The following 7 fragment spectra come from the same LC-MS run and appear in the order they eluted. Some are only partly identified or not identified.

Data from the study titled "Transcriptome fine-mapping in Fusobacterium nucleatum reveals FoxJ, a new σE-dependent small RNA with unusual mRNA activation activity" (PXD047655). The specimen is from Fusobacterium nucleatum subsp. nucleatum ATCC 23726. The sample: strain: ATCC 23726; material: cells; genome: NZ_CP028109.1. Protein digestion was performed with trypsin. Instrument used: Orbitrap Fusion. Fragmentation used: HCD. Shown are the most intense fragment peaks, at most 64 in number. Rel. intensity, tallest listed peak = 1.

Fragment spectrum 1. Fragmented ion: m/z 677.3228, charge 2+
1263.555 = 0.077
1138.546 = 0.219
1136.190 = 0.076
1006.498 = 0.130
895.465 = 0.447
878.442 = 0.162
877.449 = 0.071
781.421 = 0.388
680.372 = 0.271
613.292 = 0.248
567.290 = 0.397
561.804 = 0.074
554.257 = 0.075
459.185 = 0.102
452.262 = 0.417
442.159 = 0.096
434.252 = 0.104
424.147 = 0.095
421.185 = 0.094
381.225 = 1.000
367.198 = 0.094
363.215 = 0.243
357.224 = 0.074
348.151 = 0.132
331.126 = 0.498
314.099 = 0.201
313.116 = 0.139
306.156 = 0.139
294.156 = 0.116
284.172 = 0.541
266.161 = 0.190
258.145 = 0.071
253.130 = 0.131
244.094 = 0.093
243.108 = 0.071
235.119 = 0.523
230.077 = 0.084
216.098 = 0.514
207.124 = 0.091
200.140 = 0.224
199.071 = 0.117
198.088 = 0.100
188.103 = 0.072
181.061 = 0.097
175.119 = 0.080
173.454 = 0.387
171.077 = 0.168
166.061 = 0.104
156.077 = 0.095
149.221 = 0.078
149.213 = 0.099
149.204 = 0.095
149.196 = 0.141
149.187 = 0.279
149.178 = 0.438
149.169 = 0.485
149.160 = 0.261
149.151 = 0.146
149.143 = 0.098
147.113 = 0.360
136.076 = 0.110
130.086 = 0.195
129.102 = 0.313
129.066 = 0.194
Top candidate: TNDQNTLDAPHK (99%)
Calculated monoisotopic mass: 1352.6321 Da; Organism: Fusobacterium nucleatum; Peptide ends: one end was not made by the enzyme
Peak assignments: 381.225: y3, 284.172: y2, 235.119: internal-PH, 216.098: b2, 331.126: b3, 895.465: y8, 452.262: y4, 567.290: y5, 781.421: y7, 147.113: y1, 129.102: y1-H2O, 680.372: y6, 363.215: y3-H2O, 1138.546: y10, 314.099: b3-NH3, 130.086: y1-NH3, 266.161: y2-H2O, 878.442: y8-NH3, 306.156: internal-APH, 313.116: b3-H2O, 1006.498: y9-NH3, 199.071: b2-NH3, 434.252: y4-H2O, 459.185: b4, 198.088: b2-H2O, 442.159: b4-NH3, 421.185: internal-DAPH, 244.094: internal-DQ, 207.124: internal-PH-CO, 230.077: internal-ND, 188.103: a2, 243.108: internal-QN, 877.449: y8-H2O

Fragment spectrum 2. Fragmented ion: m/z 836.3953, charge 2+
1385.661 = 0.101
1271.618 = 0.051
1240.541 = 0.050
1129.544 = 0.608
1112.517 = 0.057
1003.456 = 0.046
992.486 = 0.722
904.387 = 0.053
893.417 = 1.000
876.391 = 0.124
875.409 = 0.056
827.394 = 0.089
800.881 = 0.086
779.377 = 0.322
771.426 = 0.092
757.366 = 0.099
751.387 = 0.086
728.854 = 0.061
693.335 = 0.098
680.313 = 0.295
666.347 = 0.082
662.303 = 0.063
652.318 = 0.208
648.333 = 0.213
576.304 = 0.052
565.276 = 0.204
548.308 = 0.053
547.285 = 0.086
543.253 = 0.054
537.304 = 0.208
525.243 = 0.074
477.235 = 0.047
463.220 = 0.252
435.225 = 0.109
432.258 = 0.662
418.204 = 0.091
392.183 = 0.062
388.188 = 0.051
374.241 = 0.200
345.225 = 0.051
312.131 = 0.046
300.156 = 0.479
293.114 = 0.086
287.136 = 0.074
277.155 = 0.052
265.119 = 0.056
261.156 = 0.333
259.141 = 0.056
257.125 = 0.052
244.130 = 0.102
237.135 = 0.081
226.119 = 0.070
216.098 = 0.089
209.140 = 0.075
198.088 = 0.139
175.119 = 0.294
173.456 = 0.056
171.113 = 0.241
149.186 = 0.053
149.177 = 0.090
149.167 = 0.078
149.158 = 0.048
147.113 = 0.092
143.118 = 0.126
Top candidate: no reliable match

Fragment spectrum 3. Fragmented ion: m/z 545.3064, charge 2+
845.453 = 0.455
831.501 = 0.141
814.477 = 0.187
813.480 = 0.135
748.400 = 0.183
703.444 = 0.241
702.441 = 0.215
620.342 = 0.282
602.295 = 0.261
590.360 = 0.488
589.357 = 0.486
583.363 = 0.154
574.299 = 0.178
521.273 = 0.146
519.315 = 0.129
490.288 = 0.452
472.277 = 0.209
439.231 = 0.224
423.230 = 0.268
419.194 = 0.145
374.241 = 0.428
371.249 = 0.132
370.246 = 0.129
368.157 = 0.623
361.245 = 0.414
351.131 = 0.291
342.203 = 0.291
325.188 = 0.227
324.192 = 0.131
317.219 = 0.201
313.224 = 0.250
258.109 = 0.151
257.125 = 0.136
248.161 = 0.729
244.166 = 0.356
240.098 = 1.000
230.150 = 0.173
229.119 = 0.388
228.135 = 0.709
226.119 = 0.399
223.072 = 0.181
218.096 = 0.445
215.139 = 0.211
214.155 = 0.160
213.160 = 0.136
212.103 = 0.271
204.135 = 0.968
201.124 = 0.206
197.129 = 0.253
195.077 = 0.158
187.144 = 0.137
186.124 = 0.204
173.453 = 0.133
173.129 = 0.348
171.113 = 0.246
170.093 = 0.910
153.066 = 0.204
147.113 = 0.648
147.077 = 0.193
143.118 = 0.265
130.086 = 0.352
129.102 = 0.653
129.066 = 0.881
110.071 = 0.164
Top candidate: EQQIVELTK as its M+2 isotope (99%)
Calculated monoisotopic mass: 1086.5921 Da; Organism: Fusobacterium nucleatum
Peak assignments: 240.098: b2-H2O, 248.161: y2, 129.102: y1-H2O, 147.113: y1, 368.157: b3-H2O, 590.360: y5 isotope, 589.357: y5, 490.288: y4, 361.245: y3, 130.086: y1-NH3, 342.203: internal-IVE, 703.444: y6 isotope, 702.441: y6, 472.277: y4-H2O, 814.477: y7-NH3 isotope, 230.150: y2-H2O, 258.109: b2, 813.480: y7-NH3, 324.192: internal-IVE-H2O

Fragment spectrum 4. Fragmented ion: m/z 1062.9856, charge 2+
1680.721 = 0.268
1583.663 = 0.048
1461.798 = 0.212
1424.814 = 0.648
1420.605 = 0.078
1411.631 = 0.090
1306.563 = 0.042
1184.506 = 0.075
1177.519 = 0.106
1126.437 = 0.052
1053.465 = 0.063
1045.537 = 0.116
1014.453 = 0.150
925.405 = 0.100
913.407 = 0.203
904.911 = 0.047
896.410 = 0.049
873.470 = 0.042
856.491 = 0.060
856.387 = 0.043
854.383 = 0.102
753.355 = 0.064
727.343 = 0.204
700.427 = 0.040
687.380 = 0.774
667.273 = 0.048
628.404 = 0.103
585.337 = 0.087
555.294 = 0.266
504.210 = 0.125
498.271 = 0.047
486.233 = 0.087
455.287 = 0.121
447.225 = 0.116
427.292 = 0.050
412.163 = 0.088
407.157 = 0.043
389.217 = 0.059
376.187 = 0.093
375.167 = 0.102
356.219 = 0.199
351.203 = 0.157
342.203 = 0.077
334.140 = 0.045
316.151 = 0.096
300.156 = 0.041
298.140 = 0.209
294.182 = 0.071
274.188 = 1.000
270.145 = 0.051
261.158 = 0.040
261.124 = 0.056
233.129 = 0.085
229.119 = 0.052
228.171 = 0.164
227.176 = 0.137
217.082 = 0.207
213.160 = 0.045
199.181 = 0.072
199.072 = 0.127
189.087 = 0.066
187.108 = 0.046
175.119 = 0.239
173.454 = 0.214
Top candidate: DTVKPYNEYTGEGDGFGFK as its M+1 isotope (99%)
Calculated monoisotopic mass: 2122.9484 Da; Organism: Fusobacterium nucleatum
Peak assignments: 1680.721: y15, 555.294: y5, 298.140: b3-H2O, 217.082: b2, 727.343: y7, 913.407: y9, 351.203: y3, 1014.453: y10, 199.072: b2-H2O, 504.210: internal-PYNE, 1177.519: y11, 375.167: internal-PYN, 316.151: b3, 1420.605: y13, 294.182: y2, 189.087: a2, 389.217: internal-KPY, 1583.663: y14, 667.273: internal-PYNEY, 904.911: y16++, 498.271: y4, 407.157: internal-YNE, 856.387: y8, 1306.563: y12

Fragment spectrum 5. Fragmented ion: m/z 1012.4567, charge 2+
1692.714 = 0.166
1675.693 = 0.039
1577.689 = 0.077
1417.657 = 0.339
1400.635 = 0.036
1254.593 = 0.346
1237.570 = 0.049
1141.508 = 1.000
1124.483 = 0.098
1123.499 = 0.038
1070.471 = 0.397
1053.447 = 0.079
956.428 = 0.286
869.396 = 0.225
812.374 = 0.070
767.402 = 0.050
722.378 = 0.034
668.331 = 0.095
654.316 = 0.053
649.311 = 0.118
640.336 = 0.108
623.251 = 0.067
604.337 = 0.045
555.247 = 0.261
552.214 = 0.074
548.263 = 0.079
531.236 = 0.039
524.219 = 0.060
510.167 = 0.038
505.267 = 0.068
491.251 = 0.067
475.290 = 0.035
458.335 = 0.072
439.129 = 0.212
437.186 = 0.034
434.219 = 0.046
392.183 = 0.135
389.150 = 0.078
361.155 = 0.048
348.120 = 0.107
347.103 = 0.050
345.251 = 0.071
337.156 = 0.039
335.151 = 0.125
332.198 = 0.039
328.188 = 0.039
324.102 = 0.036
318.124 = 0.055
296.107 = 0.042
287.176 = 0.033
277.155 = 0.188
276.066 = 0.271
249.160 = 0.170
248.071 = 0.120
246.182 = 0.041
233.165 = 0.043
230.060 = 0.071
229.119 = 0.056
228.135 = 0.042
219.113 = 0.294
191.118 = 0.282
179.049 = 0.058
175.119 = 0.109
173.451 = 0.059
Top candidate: AFIN[Deamidated]C[Carbamidomethyl]YIANSGYTNVC[Carbamidomethyl]R (99%)
Calculated monoisotopic mass: 2022.8928 Da; Organism: Fusobacterium nucleatum
Peak assignments: 1141.508: y10, 1070.471: y9, 1254.593: y11, 1417.657: y12, 219.113: b2, 956.428: y8, 191.118: a2, 276.066: internal-N[Deamidated]C[Carbamidomethyl], 869.396: y7, 439.129: internal-N[Deamidated]C[Carbamidomethyl]Y, 277.155: internal-YI, 249.160: internal-YI-CO, 1692.714: y14, 335.151: y2, 248.071: internal-N[Deamidated]C[Carbamidomethyl]-CO, 649.311: y5, 175.119: y1, 1124.483: y10-NH3, 548.263: y4, 1053.447: y9-NH3, 389.150: internal-IN[Deamidated]C[Carbamidomethyl], 1577.689: y13, 552.214: internal-IN[Deamidated]C[Carbamidomethyl]Y, 812.374: y6, 229.119: internal-IN[Deamidated], 318.124: y2-NH3, 1237.570: y11-NH3, 434.219: y3, 296.107: internal-C[Carbamidomethyl]Y-CO, 531.236: y4-NH3, 332.198: b3, 1675.693: y14-NH3, 1123.499: y10-H2O, 324.102: internal-C[Carbamidomethyl]Y, 1400.635: y12-NH3, 437.186: internal-C[Carbamidomethyl]YI

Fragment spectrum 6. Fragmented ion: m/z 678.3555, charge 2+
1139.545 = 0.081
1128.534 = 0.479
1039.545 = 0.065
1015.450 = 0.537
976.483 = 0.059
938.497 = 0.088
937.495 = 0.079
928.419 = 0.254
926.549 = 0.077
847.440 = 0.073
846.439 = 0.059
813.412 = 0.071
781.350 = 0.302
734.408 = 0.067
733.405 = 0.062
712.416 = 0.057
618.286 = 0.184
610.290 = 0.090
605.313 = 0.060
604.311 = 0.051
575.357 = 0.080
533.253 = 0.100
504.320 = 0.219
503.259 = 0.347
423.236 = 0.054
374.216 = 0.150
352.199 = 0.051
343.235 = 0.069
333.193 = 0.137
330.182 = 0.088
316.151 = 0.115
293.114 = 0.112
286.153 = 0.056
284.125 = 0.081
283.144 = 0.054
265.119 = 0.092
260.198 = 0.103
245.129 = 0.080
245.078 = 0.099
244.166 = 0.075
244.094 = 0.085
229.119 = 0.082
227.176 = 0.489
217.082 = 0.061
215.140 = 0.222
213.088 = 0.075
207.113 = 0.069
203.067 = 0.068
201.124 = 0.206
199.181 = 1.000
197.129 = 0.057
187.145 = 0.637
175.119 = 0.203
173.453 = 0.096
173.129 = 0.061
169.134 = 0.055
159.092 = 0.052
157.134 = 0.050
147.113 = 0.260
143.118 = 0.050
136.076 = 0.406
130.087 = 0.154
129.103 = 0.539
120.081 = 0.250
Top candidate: LILSFYDEAQR as its M+1 isotope (99%)
Calculated monoisotopic mass: 1353.6929 Da; Organism: Fusobacterium nucleatum
Peak assignments: 199.181: a2, 1015.450: y8, 227.176: b2, 1128.534: y9, 136.076: immonium Y, 503.259: y4, 781.350: y6, 928.419: y7, 120.081: immonium F, 201.124: internal-LS, 175.119: y1, 618.286: y5, 374.216: y3, 245.078: internal-DE, 173.129: internal-LS-CO, 217.082: internal-DE-CO, 286.153: y2-NH3

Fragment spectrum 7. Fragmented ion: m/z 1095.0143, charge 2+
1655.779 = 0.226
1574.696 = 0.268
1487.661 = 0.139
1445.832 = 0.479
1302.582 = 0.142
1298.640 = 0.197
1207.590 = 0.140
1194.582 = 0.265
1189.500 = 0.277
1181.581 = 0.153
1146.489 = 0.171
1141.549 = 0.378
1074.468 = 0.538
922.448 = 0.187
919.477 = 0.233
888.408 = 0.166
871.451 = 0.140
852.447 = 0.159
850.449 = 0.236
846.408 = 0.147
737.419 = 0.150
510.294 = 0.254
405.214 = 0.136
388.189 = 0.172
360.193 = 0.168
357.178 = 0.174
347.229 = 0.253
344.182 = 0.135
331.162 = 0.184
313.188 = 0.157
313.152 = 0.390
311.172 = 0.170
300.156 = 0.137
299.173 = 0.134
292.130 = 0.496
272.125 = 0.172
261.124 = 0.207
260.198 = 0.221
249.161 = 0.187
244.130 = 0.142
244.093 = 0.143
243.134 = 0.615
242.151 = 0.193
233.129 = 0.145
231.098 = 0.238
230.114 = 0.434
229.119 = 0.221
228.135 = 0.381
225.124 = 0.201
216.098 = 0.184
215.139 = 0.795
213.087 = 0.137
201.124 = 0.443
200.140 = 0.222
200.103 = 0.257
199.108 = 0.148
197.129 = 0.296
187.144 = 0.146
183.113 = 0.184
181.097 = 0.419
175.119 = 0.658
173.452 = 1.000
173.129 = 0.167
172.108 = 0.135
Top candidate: EIYQPMEGFNQN[Deamidated]NIYSLK (85%)
Calculated monoisotopic mass: 2188.0147 Da; Organism: Fusobacterium nucleatum
Peak assignments: 215.139: a2, 243.134: b2, 510.294: y4, 347.229: y3, 1655.779: y14, 260.198: y2, 225.124: b2-H2O, 1298.640: y11, 388.189: b3-H2O, 852.447: y7, 737.419: y6